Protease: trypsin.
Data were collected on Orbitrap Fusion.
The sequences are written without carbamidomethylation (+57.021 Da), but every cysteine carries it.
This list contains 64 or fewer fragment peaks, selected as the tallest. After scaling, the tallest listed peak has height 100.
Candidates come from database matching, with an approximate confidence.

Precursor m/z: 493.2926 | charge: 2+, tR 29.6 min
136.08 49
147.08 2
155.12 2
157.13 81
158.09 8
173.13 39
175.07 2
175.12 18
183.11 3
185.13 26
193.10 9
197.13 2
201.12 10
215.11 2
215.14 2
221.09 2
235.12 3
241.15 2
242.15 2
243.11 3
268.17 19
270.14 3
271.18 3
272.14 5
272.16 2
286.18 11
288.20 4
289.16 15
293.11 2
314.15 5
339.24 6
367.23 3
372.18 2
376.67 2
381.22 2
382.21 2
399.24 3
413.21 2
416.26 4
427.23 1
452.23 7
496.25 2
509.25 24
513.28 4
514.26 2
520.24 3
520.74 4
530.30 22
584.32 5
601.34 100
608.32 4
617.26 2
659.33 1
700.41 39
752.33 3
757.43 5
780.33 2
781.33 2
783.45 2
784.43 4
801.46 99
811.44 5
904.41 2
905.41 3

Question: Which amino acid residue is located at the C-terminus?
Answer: Arginine (R).

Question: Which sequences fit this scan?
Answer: AITVANQIR (firm)

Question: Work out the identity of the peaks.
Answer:
175.12,y(1)
288.20,y(2)
416.26,y(3)
530.30,y(4)
601.34,y(5)
700.41,y(6)
801.46,y(7)
185.13,b(2)
286.18,b(3)
158.09,y(1)-NH3
271.18,y(2)-NH3
399.24,y(3)-NH3
513.28,y(4)-NH3
584.32,y(5)-NH3
783.45,y(7)-H2O
784.43,y(7)-NH3
268.17,b(3)-H2O
367.23,b(4)-H2O
157.13,a(2)
173.13,int(TV-CO)
183.11,int(TV-H2O)
197.13,int(IT-H2O)
201.12,int(TV)
215.11,int(NQ-CO)
215.14,int(IT)
242.15,int(QI)
243.11,int(NQ)
272.16,int(TVA)
314.15,int(ANQ)
413.21,int(VANQ)
427.23,int(ANQI)